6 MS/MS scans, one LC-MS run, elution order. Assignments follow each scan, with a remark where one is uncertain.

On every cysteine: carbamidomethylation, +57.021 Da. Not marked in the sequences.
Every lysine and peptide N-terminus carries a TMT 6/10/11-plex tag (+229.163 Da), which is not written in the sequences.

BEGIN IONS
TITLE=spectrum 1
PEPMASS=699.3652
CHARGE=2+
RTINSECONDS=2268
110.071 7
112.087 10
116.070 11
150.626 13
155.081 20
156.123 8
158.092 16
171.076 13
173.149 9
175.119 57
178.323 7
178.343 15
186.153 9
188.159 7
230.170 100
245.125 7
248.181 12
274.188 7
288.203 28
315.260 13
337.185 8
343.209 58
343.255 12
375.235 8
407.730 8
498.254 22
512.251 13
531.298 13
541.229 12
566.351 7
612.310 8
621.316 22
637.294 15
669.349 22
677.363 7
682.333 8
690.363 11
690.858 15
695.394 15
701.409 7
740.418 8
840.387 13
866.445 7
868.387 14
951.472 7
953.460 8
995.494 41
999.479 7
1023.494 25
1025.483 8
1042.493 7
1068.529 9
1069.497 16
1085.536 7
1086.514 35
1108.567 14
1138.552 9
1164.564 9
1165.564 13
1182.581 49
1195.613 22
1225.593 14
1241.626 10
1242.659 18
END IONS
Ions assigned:
mz,ion
112.087,imm. R-NH3
158.092,y1-NH3
175.119,y1
230.170,tag ion
245.125,y2-NH3
315.260,a1
343.255,b1
375.235,y3
690.363,p-H2O(2+)
690.858,p-NH3(2+)
995.494,a7
1023.494,b7
Putative peptide: LQTENGELSR and a sodium ion in place of a proton (+21.982 Da), position not fixed by the fragments (prob. 40%); or something else (prob. 60%)

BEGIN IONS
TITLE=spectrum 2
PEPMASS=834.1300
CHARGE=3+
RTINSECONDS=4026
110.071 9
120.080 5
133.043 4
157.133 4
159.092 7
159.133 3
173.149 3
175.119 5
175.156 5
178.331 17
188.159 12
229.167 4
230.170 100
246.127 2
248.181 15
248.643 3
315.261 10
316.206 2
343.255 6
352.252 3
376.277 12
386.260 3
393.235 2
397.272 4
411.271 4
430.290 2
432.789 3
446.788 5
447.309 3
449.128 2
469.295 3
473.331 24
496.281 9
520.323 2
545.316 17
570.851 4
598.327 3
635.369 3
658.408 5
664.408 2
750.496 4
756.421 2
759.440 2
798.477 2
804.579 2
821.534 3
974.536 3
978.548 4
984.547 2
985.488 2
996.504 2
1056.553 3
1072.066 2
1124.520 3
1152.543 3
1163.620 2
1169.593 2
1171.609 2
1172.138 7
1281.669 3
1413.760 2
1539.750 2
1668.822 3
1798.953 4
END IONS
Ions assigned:
mz,ion
230.170,tag ion
315.261,a1
343.255,b1
376.277,y1
430.290,b2
447.309,y2
469.295,y4-H2O(2+)
545.316,b3
598.327,y6-H2O(2+)
658.408,b4
759.440,b5
804.579,y3
974.536,b7
978.548,y13(2+)
1413.760,y8
Putative peptide: ISDLTTNLAEEEEKAK plus a sodium ion in place of a proton (+21.982 Da), site not determined (prob. 90%)
Source protein: Myosin-11 (MYH11, P35749) | Species: Homo sapiens

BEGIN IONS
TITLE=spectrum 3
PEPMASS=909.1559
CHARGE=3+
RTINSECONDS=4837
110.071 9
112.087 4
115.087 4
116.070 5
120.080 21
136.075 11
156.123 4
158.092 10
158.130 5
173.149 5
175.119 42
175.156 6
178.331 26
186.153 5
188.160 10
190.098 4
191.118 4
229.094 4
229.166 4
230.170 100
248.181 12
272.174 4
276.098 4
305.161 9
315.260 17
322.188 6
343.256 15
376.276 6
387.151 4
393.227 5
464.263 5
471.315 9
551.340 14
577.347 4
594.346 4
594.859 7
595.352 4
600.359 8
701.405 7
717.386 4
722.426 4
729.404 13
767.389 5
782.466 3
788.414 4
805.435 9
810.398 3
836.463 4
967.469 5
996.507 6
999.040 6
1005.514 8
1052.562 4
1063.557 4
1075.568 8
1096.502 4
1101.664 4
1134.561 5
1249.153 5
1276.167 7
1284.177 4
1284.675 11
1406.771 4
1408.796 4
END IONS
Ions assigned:
mz,ion
112.087,imm. R-NH3
120.080,imm. F
158.092,y1-NH3
175.119,y1
230.170,tag ion
305.161,y2-NH3
315.260,a1
322.188,y2
343.256,b1
387.151,int(QEE)
393.227,y3
464.263,y4
471.315,b2
577.347,y5
600.359,b3
701.405,a4
729.404,b4
788.414,y7-NH3
805.435,y7
999.040,y15(2+)
1005.514,y9
1063.557,y16(2+)
1134.561,y10
1276.167,b18(2+)
Putative peptide: LQEEIQLKEEAENNLAAFR + a sodium ion in place of a proton (+21.982 Da) (site open) (prob. 90%)
Source protein: Desmin (DES, P17661) | Species: Homo sapiens

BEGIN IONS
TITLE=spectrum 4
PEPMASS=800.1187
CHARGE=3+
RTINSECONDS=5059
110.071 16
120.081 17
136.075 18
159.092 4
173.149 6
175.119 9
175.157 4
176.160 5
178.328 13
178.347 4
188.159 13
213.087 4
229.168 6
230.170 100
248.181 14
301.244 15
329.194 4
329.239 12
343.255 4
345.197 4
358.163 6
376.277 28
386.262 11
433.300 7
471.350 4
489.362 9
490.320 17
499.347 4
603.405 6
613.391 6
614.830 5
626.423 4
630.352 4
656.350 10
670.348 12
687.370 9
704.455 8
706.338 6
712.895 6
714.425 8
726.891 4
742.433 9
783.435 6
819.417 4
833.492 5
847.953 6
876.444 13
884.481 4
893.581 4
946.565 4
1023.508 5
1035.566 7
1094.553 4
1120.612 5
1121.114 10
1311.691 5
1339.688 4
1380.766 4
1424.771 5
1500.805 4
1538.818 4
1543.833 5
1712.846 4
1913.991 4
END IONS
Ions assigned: none made
Putative peptide: no peptide assigned

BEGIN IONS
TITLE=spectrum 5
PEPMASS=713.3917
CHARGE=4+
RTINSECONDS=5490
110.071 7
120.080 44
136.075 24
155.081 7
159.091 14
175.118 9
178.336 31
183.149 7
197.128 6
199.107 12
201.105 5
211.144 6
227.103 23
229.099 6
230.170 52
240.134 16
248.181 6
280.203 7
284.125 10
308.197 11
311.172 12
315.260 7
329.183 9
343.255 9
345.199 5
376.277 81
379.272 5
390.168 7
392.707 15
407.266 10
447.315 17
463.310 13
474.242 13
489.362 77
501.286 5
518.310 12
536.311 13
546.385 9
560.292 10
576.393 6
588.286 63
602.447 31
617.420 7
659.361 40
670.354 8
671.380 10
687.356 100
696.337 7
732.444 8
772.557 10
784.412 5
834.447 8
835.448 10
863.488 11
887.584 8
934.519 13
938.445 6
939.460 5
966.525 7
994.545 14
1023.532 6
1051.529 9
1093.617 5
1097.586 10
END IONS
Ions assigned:
mz,ion
120.080,imm. F
136.075,imm. Y
155.081,int(GP)
183.149,int(PI-CO)
197.128,int(VP)
199.107,int(PE-CO)
211.144,int(PI)
227.103,int(PE)
230.170,tag ion
284.125,int(GPE)
308.197,int(PPI)
311.172,int(NVP)
345.199,b1
376.277,y1
390.168,int(PEY)
407.266,int(VPPI)
474.242,b2
489.362,y2
536.311,int(PPIVE)
560.292,a3
588.286,b3
602.447,y3
659.361,a4
687.356,b4
772.557,y5
784.412,b5
887.584,y6
994.545,b7
1093.617,b8
Putative peptide: DENVPPIVEFGPEYFDGLIIK isolated at M+1 (prob. 99%)
Theoretical neutral mass: 2848.5304 Da | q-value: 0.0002 | Source protein: Titin (TTN, Q8WZ42) | Species: Homo sapiens

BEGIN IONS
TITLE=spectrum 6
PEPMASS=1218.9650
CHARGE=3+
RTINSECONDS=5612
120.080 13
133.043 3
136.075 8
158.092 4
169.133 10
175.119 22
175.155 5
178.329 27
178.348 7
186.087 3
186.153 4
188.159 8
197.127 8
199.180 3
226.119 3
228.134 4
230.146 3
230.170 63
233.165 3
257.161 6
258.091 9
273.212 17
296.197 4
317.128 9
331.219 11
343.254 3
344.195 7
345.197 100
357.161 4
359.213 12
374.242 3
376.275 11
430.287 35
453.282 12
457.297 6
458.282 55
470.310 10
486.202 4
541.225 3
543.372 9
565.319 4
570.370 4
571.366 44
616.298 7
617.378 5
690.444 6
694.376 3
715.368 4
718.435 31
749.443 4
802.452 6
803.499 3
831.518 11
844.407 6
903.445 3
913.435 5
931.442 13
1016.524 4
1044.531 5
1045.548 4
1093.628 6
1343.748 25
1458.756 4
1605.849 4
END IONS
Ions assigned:
mz,ion
120.080,imm. F
133.043,imm. C(cam)
136.075,imm. Y
230.170,tag ion
331.219,a1
359.213,b1
376.275,y1
616.298,b3
715.368,b4
749.443,y4
844.407,b5
903.445,a6
913.435,b6-H2O
931.442,b6
1016.524,a7
1044.531,b7
Putative peptide: EPCVESLVSQYFQTVTDYGKDLMEK isolated at M+1 (prob. 90%)
Theoretical neutral mass: 3652.8613 Da | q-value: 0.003 | Source protein: Apolipoprotein A-II (APOA2, P02652) | Species: Homo sapiens

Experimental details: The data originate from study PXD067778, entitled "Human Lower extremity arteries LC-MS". The material is from Homo sapiens. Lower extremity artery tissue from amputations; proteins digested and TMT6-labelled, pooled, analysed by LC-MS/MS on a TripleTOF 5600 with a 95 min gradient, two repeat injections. Experimental condition: material: lower extremity artery. Protease: trypsin. MS2 spectra: HCD, acquired on TripleTOF 5600.